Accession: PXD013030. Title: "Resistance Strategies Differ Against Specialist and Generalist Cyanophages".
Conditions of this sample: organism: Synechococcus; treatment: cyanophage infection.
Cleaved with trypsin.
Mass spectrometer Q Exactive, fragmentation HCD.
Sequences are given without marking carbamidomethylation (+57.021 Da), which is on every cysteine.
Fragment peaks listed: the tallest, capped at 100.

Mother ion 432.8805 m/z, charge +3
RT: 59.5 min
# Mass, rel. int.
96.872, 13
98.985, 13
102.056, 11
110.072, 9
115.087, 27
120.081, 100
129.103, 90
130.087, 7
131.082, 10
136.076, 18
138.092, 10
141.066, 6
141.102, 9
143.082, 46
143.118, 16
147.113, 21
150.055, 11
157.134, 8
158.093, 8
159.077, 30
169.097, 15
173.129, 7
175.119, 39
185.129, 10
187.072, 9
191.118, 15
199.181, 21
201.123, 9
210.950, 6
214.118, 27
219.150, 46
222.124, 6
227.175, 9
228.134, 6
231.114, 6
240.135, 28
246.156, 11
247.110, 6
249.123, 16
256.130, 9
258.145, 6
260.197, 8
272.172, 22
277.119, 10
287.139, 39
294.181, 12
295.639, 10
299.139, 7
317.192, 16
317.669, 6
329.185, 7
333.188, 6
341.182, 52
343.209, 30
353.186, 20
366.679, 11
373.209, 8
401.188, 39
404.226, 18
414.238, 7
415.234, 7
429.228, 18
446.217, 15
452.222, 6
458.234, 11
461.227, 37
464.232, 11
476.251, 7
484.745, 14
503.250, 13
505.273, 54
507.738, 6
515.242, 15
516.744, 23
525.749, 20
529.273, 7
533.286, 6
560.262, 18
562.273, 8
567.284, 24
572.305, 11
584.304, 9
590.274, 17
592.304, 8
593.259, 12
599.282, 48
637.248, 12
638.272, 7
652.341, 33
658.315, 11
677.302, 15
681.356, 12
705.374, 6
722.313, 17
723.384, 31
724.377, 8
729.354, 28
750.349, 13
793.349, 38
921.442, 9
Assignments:
y1 +R	175.12
y2 +A	246.16
y3 +A	317.19
y4 +M[Oxidation]	464.23
y6 +EE	722.31
y7 +A	793.35
y8 +K	921.44
y8 2+	461.23
y9 2+ +E	525.75
y10 2+ +F	599.28
y1-NH3	158.09
y4-H2O	446.22
y5-CH4SO	529.27
y6-CH4SO	658.32
y7-CH4SO	729.35
y8-CH4SO 2+	429.23
y8-H2O 2+	452.22
y9-H2O 2+	516.74
y10-CH4SO 2+	567.28
y10-H2O 2+	590.27
a2	219.15
int. FEKA	476.25
immonium E	102.06
immonium F	120.08
Peptide: VFEKAEEM[Oxidation]AAR 0.99
Theoretical neutral mass: 1295.6180 Da; Error: +1.3 ppm; Backbone bonds with an ion: 9 of 10; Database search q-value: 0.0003; Stretches of unproven order: none